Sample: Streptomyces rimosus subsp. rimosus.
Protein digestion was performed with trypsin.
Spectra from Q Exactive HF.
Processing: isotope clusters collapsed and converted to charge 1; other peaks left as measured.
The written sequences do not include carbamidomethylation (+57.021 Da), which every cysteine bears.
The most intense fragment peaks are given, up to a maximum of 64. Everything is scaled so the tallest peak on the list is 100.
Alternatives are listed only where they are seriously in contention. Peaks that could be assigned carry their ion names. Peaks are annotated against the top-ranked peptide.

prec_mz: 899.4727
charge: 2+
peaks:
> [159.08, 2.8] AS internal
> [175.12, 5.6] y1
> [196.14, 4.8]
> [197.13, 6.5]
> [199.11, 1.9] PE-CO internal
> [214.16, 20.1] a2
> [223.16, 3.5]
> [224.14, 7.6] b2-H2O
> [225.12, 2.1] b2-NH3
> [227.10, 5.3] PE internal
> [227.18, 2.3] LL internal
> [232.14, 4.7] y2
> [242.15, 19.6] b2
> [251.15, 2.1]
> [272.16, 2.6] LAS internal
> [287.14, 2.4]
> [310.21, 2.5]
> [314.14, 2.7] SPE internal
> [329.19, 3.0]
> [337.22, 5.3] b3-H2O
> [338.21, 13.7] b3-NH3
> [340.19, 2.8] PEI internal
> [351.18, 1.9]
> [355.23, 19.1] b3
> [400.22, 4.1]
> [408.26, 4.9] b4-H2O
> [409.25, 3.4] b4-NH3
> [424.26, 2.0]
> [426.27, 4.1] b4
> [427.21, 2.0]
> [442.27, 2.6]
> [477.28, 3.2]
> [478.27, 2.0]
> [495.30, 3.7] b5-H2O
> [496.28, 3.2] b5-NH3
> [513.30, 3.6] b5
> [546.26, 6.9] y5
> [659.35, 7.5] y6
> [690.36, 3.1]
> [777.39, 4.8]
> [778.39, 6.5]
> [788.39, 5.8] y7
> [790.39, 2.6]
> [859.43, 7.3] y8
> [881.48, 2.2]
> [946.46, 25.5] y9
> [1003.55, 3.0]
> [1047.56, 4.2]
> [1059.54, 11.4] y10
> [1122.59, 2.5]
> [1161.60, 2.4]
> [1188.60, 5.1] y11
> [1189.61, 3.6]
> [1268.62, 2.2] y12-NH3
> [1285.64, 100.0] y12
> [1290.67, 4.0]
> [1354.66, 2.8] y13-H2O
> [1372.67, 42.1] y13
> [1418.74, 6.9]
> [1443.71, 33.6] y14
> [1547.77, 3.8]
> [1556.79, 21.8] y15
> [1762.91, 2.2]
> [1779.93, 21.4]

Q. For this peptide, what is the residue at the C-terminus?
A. Arginine [R].

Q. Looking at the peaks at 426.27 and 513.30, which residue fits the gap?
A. The match is serine (S): gap 87.03, residue mass 87.03.

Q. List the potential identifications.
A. QLLASPEISAELGQEGR
How sure: 99%

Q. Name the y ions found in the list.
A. y1, y2, y5, y6, y7, y8, y9, y10, y11, y12, y13, y14 and y15.

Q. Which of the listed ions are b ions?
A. b2, b3, b4 and b5.